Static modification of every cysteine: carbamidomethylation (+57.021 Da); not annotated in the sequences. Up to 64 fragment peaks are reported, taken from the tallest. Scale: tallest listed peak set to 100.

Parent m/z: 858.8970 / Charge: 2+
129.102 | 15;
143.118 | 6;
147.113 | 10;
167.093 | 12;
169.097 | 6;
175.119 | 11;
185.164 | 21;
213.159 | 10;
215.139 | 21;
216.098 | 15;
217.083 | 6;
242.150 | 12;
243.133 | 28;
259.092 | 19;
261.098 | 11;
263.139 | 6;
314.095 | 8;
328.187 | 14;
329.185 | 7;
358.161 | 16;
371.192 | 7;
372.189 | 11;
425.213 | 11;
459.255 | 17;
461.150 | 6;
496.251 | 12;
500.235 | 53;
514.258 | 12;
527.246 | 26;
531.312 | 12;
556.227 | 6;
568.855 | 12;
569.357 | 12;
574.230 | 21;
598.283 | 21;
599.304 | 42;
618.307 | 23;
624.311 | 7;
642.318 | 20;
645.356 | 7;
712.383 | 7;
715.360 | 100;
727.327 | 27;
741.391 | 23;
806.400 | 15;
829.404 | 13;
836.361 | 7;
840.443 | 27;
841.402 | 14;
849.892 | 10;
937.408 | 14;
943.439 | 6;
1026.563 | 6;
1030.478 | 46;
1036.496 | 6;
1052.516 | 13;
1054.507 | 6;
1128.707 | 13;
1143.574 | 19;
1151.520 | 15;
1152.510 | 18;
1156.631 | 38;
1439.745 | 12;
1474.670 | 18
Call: IEDSEISNNPPGSTKE, 99%
Modified residues: none
Chemical formula: C70H113N19O31
Precursor mass error: -3.2 ppm
Cleavages seen: 8 of 15
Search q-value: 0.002
Observed mass: 1715.779 Da
Cleavage: one end was not made by the enzyme
Labelled peaks:
715.360  y7
1030.478  y10
243.133  b2
618.307  y6
574.230  b5
215.139  a2
1143.574  y11
1474.670  y14
358.161  b3
829.404  y8
849.892  prec-H2O 2+
943.439  y9
461.150  internal-EDSE
556.227  b5-H2O

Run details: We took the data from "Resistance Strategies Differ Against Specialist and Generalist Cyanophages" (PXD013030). Experimental condition: organism: Synechococcus; treatment: cyanophage infection. Peptides were generated by digestion with trypsin. Acquisition: HCD on Q Exactive.